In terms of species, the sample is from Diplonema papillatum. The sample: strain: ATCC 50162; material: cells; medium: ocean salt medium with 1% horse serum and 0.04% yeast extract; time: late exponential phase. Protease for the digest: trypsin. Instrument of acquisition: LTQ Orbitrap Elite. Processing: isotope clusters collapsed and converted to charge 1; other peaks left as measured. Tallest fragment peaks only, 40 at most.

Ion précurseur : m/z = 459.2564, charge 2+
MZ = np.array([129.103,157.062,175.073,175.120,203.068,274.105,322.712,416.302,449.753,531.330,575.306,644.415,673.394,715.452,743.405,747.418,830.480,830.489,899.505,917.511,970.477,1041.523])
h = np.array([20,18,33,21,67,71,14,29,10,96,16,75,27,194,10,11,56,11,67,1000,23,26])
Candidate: SDALDKIR
Estimated confidence: very high
Modified residues: none | Intensity explained: 88% | Backbone bonds with an ion: 6 of 7 | Protein: Heat shock protein 90 (HSP-90, Q8I8Z4) | Precursor neutral mass: 916.498 Da | Peptide ends: one end was not made by the enzyme
What each peak is:
175.120 y1
416.302 y3
531.330 y4
644.415 y5
322.712 y5++
715.452 y6
830.480 y7
203.068 b2
274.105 b3
743.405 b7
175.073 a2
917.511 precursor